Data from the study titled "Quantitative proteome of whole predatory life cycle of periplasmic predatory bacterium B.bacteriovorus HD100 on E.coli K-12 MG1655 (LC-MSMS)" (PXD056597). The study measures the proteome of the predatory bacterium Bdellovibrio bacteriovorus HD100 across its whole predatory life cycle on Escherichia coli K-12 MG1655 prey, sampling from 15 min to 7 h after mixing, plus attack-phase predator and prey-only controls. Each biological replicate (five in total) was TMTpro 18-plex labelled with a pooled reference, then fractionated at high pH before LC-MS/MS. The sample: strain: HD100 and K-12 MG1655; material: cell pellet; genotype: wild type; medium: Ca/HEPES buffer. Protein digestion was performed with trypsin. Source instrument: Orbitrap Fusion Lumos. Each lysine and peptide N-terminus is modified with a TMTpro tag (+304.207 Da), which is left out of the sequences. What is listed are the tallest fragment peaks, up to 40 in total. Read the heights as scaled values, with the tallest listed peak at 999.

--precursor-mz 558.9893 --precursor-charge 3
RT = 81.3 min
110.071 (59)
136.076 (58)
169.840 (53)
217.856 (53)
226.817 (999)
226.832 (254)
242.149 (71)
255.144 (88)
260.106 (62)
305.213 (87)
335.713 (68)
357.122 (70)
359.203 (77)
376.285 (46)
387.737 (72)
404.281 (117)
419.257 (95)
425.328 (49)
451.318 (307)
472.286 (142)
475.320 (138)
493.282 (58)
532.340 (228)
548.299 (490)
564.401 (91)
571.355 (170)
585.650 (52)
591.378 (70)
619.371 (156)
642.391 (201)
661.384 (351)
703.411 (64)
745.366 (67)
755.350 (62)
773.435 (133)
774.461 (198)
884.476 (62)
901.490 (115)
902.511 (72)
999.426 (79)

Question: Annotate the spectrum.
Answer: y3 +SPR = 359.203, y4 +L = 472.286, y5 +V = 571.355, y6 +A = 642.391, y7 +M = 773.435, y8 +Q = 901.490, b1 +N = 419.257, b2 +E = 548.299, b3 +I = 661.384, b4 +L = 774.461, y2-17 = 255.144, intact tag = 305.213

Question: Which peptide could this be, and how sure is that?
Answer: NEILQMAVLSPR [0.99]

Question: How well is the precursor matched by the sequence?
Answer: The calculated value is m/z 558.9892, and the resulting error is +0.1 ppm.

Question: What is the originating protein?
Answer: Iron-regulated ABC transporter ATPase subunit SufC (sufC, Q6MRA5), residues 160 to 171.

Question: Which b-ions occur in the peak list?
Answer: b1, b2, b3 and b4.

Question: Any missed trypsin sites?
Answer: None were missed.